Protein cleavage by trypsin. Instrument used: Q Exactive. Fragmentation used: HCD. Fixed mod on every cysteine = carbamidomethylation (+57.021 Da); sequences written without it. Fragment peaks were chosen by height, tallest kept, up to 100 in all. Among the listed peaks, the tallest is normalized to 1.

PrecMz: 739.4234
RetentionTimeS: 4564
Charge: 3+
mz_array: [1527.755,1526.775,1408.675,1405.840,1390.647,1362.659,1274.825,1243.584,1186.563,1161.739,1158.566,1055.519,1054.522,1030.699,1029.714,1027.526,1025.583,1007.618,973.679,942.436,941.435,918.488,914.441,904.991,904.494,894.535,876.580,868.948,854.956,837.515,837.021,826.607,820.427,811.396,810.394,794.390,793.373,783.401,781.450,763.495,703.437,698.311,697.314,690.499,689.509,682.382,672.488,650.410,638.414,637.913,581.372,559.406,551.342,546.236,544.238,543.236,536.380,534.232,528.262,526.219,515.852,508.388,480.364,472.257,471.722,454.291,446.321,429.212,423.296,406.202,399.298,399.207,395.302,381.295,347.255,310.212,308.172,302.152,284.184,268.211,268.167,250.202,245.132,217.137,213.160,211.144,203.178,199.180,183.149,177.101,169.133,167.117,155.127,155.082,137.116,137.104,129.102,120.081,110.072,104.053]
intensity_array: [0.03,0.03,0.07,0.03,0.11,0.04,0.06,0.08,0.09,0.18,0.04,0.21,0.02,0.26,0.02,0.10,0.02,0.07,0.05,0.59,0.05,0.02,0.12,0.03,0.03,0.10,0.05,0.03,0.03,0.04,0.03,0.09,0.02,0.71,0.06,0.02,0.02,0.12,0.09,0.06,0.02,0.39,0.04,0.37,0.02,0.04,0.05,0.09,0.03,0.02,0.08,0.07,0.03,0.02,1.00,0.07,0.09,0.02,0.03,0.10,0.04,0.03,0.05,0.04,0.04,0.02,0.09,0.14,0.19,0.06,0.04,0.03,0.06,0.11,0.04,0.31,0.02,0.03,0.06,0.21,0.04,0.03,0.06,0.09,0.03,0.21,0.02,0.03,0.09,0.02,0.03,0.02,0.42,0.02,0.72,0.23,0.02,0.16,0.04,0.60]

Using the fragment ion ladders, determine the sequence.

The precursor is at m/z 739.4234, its charge is 3+, and its neutral mass is 2215.248 Da.

Starting from water plus a proton (19.018), the y series reads from the C-terminus:
y1 155.127: +136.109 = K(+8.01)
y2 268.211: +113.084 = L/I
y3 381.295: +113.084 = L/I
y4 480.364: +99.069 = V
y6 690.499: +210.135 = a gap that fits L/I + P (order open)
y7 826.607: +136.108 = K(+8.01)
y8 973.679: +147.072 = F
y9 1030.699: +57.020 = G
y10 1161.739: +131.040 = M
y11 1274.825: +113.086 = L/I
Taking the last y ion from MH+ leaves 941.43 = residues left unassigned

b series from the N-terminal end, starting value H+ (1.007):
b 429.212: +428.205 = residues left unassigned
b 544.238: +115.026 = D
b 698.311: +154.073 = a gap that fits G + P (order open)
b 811.396: +113.085 = L/I
b 942.436: +131.040 = M
b 1055.519: +113.083 = L/I
b 1186.563: +131.044 = M
b 1243.584: +57.021 = G
b 1390.647: +147.063 = F
b 1526.775: +136.128 = K(+8.01)

Reading, N- to C-terminus: {428.205}D{154.073}LMLMGFK(+8){210.135}VLLK(+8) (unresolved stretches are given as masses). L stands for leucine or isoleucine, which have the same mass.

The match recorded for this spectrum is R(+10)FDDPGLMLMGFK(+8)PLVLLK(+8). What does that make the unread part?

R(+10)FD accounts for the 428.205 gap (calc. 428.205).
PG accounts for the 154.073 gap (calc. 154.074).
PL accounts for the 210.135 gap (calc. 210.137).
The peptide's calculated mass is 2215.247 Da.

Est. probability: 99%
Labelled peaks: 104.05: imm(M); 120.08: imm(F); 137.12: y1-H2O; 155.08: PG internal; 155.13: y1; 183.15: PL-CO internal; 211.14: PL internal; 213.16: LV internal; 217.14: LM-CO internal; 245.13: LM internal; 250.20: y2-H2O; 268.17: PGL internal; 268.21: y2; 284.18: FK(+8) internal; 302.15: GLM internal; 310.21: PLV internal; 347.26: K(+8)PL internal; 381.30: y3; 399.21: PGLM internal; 406.20: b7 2+; 423.30: PLVL internal; 429.21: b3; 446.32: K(+8)PLV internal; 471.72: b8 2+; 480.36: y4; 515.85: y9 2+; 528.26: b9 2+; 536.38: PLVLL internal; 544.24: b4; 581.37: y10 2+; 637.91: y11 2+; 638.41: y11 2+ 13C; 690.50: y6; 698.31: b6; 703.44: y12 2+; 783.40: a7; 811.40: b7; 826.61: y7; 837.02: y15 2+; 868.95: b15 2+; 894.54: y16 2+; 914.44: a8; 918.49: b16 2+; 942.44: b8; 973.68: y8; 1025.58: y18 2+; 1027.53: a9; 1030.70: y9; 1055.52: b9; 1158.57: a10; 1161.74: y10; 1186.56: b10; 1243.58: b11; 1274.83: y11; 1362.66: a12; 1390.65: b12; 1526.78: b13